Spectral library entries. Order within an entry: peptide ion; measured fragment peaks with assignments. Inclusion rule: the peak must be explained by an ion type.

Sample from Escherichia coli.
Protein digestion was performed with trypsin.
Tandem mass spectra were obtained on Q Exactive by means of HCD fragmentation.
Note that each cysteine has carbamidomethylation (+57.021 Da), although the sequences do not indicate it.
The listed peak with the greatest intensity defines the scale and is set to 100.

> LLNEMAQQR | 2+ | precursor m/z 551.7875
84.045	5	E-H2O immonium
86.097	100	L/I immonium
87.055	6	N immonium
101.071	6	Q immonium
102.055	5	E immonium
104.053	3	M immonium
112.087	3	R-NH3 immonium
158.092	4	y(1)-NH3
175.119	19	y(1)
199.180	43	a(2)
227.175	10	b(2)
286.151	5	y(2)-NH3
303.176	6	y(2)
341.220	3	b(3)
375.134	2	NEM internal
414.208	2	y(3)-NH3
502.273	19	y(4)
633.313	20	y(5)
744.342	2	y(6)-H2O
762.355	13	y(6)
859.375	5	y(7)-NH3
876.397	29	y(7)
989.487	3	y(8)
Conf.: 0.99

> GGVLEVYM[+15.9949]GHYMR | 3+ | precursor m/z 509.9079
110.071	68	H immonium
115.050	24	b(2)
136.076	100	Y immonium
158.093	7	y(1)-NH3
175.119	42	y(1)
186.123	18	a(3)
214.118	28	b(3)
303.643	8	y(4)^2
306.156	10	y(2)
332.156	6	y(5)^2
342.202	7	VLE internal
373.673	11	y(6)-CH4SO^2
405.672	10	y(6)^2
455.204	17	y(7)-CH4SO^2
469.223	19	y(3)
487.202	17	y(7)^2
536.737	8	y(8)^2
606.280	12	y(4)
663.301	40	y(5)
746.338	26	y(6)-CH4SO
810.339	13	y(6)
909.403	26	y(7)-CH4SO
973.407	11	y(7)
1008.468	11	y(8)-CH4SO
Conf.: 0.99

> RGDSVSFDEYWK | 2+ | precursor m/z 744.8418
112.087	2	R-NH3 immonium
120.081	10	F immonium
129.102	25	y(1)-H2O
130.086	26	y(1)-NH3
136.076	58	Y immonium
147.113	33	y(1)
159.092	100	W immonium
159.113	2	SV-CO internal
187.106	4	SV internal
245.076	5	DE internal
263.103	4	FD internal
315.181	4	y(2)-H2O
316.165	10	y(2)-NH3
329.156	18	b(3)
333.191	31	y(2)
359.156	3	GDSV internal
416.187	2	b(4)
496.255	6	y(3)
515.258	8	b(5)
584.278	3	b(6)-H2O
602.289	7	b(6)
625.298	7	y(4)
671.789	3	b(11)^2
721.366	4	a(7)
749.354	5	b(7)
846.370	2	b(8)-H2O
847.357	9	b(8)-NH3
864.383	50	b(8)
965.431	11	a(9)
976.403	5	b(9)-NH3
993.426	59	b(9)
1128.494	27	a(10)
1139.454	3	b(10)-NH3
1156.489	34	b(10)
1314.573	11	y(11)-H2O
1342.573	7	b(11)
Conf.: 0.99

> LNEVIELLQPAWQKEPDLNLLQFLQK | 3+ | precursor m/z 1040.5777
215.138	10	IE-CO internal
225.123	5	IE-H2O internal
226.082	10	NE-H2O internal
227.175	10	LL internal
228.134	86	b(2)
229.117	9	EV internal
242.150	27	LQ internal
243.133	37	IE internal
244.092	33	NE internal
257.160	16	y(2)-H2O
258.145	20	y(2)-NH3
275.171	16	y(2)
315.142	11	WQ internal
324.191	5	EVI-H2O internal
325.152	11	NEV-H2O internal
329.182	8	a(3)
338.209	7	IEL-H2O internal
340.149	23	b(3)-NH3
341.218	9	LNL internal
342.201	14	EVI internal
343.161	37	NEV internal
355.174	15	PAW internal
355.233	10	LLQ internal
356.218	31	IEL internal
357.177	100	b(3)
388.255	17	y(3)
389.218	10	LQF internal
428.251	11	a(4)
439.216	22	b(4)-NH3
456.243	40	b(4)
471.248	8	EVIE internal
483.235	23	QPAW internal
535.325	27	y(4)
553.297	9	PDLNL internal
569.326	11	b(5)
611.331	17	PAWQK internal
646.358	10	y(5)-NH3
663.387	16	y(5)
680.355	5	b(6)-H2O
681.344	13	b(6)-NH3
698.370	16	b(6)
740.372	19	PAWQKE internal
776.471	17	y(6)
794.434	17	b(7)-NH3
811.455	11	b(7)
889.559	8	y(7)
941.507	7	y(15)-H2O^2
1003.590	9	y(8)
1034.566	24	y(17)^2
1035.064	44	y(17)^2 M+1
1052.583	6	b(9)
1090.084	20	y(18)-NH3^2
1116.685	12	y(9)
1311.725	7	y(11)-NH3
1312.731	8	y(11)-NH3 M+1
1328.755	54	y(11)
1329.760	57	y(11) M+1
1440.787	8	y(12)-NH3
1457.800	16	y(12)
1458.800	21	y(12) M+1
1585.897	12	y(13)
1586.890	19	y(13) M+1
1696.923	8	y(14)-NH3
1697.923	11	y(14)-NH3 M+1
2068.141	12	y(17)
Conf.: 0.99